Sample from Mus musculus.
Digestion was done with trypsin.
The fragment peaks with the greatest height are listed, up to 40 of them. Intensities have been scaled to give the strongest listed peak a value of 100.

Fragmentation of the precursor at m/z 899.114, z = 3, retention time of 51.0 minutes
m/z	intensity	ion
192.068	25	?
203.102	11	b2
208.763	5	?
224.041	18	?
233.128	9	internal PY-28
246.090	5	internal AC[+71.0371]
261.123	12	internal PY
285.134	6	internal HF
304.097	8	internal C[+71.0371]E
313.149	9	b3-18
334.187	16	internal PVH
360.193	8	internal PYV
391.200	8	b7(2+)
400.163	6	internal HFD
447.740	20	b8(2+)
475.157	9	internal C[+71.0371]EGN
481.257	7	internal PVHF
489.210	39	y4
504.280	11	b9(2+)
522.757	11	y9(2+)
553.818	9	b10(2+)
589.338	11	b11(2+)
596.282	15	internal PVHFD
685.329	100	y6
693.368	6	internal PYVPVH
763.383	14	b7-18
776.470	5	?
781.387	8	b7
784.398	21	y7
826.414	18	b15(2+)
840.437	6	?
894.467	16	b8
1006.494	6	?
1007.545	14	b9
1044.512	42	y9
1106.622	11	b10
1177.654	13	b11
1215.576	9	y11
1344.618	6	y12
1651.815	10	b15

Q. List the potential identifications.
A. TTQANKHIIVAC[+71.0371]EGNPYVPVHFDA
ID confidence: very high
Not ruled out: -

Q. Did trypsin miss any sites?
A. Yes, 1; the enzyme did not cut after K6.